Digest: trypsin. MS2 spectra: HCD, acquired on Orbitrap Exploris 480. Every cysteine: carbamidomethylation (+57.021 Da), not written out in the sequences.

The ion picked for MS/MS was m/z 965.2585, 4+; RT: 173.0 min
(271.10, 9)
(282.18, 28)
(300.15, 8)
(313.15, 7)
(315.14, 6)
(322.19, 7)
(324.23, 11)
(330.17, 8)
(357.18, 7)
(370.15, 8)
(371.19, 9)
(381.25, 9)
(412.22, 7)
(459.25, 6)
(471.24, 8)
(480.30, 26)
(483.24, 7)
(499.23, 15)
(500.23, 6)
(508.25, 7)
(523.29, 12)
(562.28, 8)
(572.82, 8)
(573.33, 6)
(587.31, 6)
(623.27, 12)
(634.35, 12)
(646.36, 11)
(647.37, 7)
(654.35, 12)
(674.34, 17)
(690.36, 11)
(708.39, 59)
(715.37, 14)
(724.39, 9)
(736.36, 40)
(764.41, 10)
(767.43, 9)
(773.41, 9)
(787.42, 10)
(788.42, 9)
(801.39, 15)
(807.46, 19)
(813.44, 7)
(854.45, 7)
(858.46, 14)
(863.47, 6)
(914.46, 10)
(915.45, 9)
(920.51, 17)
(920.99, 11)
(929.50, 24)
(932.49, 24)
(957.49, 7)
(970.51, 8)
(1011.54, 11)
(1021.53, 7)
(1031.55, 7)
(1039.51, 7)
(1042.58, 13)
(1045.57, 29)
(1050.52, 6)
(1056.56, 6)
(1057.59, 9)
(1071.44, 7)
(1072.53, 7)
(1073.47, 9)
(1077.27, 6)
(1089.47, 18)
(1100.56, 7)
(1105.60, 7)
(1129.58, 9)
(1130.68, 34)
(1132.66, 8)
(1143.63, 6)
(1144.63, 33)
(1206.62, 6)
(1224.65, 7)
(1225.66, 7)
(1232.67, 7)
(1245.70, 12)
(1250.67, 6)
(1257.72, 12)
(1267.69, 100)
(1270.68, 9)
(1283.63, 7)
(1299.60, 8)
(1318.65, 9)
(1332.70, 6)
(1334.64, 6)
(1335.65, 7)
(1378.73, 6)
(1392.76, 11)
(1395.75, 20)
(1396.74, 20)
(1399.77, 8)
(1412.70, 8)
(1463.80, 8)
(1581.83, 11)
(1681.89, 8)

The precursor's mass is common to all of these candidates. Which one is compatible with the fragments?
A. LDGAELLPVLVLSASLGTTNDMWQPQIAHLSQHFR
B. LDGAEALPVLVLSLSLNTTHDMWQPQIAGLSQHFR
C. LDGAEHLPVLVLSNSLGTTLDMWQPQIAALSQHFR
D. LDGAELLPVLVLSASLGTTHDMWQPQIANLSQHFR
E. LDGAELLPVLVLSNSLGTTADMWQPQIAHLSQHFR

C, which is LDGAEHLPVLVLSNSLGTTLDMWQPQIAALSQHFR.

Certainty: 99%
Annotated peaks: 322.19 [y2] | 459.25 [y3] | 587.31 [y4] | 674.34 [y5] | 787.42 [y6] | 858.46 [y7] | 929.50 [y8] | 1042.58 [y9] | 1267.69 [y11] | 634.35 [y11++] | 1395.75 [y12] | 1581.83 [y13] | 914.46 [y15++] | 1021.53 [y17++] | 1100.56 [y19++] | 357.18 [b4] | 623.27 [b6] | 736.36 [b7] | 932.49 [b9] | 1045.57 [b10] | 523.29 [b10++] | 1144.63 [b11] | 572.82 [b11++] | 1257.72 [b12] | 773.41 [b15++] | 1250.67 [y11-NH3] | 1378.73 [y12-NH3] | 764.41 [b15-H2O++] | 500.23 [SQHF internal]